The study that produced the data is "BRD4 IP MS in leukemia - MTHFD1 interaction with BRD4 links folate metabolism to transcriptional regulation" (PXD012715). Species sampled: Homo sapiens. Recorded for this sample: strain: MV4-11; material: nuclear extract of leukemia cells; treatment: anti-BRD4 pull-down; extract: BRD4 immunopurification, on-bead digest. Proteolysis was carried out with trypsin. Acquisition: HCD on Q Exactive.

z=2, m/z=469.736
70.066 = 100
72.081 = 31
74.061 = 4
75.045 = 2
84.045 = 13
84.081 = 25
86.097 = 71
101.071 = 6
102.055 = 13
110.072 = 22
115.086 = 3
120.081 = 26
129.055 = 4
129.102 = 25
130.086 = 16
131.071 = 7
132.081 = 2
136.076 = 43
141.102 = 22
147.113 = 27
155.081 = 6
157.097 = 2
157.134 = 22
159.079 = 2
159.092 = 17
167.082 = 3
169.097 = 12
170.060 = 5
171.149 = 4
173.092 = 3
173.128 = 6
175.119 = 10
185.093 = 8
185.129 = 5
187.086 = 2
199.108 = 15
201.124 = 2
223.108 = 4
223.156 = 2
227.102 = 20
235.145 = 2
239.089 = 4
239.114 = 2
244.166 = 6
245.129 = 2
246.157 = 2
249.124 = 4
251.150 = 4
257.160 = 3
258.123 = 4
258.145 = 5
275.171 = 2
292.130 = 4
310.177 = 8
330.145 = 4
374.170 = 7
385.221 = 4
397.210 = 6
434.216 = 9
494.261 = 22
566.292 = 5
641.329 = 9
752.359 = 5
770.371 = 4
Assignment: APEFPSYK [99%]
PTMs: none
Explained intensity: 60%
Bonds covered: 7 of 7
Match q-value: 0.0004
Taxon: Homo sapiens
Precursor neutral mass: 937.457 Da
Residues the ladder does not order: none
Identified fragments: 70.07 imm(P), 136.08 imm(Y), 147.11 y1, 120.08 imm(F), 129.10 y1-H2O, 84.08 imm(K-NH3), 494.26 y4, 141.10 a2, 227.10 internal-PE, 130.09 y1-NH3, 199.11 internal-PE-CO, 84.05 imm(E-H2O), 102.06 imm(E), 169.10 b2, 641.33 y5, 434.22 y7^2, 310.18 y2, 185.09 internal-PS, 374.17 internal-PEF, 397.21 y3, 752.36 y6-H2O, 770.37 y6, 167.08 internal-PS-H2O, 245.13 internal-FP, 157.10 internal-PS-CO